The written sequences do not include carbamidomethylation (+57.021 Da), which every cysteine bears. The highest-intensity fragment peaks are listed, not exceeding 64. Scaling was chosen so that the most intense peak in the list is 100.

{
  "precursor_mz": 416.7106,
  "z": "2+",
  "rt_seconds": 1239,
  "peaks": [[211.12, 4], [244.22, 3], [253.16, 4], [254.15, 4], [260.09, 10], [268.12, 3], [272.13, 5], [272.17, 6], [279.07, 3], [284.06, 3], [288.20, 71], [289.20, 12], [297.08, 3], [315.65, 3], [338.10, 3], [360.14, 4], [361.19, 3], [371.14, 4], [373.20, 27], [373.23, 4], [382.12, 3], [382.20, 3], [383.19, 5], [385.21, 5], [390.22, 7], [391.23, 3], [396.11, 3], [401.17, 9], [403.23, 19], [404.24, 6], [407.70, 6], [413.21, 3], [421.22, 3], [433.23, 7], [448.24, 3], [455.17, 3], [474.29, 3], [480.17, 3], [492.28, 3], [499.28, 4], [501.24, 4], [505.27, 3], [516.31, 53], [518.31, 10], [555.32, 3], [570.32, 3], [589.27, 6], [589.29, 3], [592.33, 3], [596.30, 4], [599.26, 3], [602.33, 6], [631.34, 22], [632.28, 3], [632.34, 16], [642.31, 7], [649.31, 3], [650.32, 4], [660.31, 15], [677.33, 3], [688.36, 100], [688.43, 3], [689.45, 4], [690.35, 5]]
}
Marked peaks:
288.20,y2 +IR
403.23,y3 +D
516.31,y4 +L
631.34,y5 +D
688.36,y6 +G
407.70,precursor-H2O++
260.09,SGD internal
Possible identities: {"GSGDLDIR": "99%"}
Modified residues: none; Calculated monoisotopic mass: 831.4086 Da; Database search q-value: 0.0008; Residues the ladder does not order: G1-S2, I7-R8

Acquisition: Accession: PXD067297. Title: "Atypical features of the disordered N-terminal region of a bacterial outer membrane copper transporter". Material from Caulobacter vibrioides NA1000 was analysed. The sample: strain: NA1000; medium: PYE. The protein sample was treated with trypsin for digestion. Instrument used: timsTOF Pro.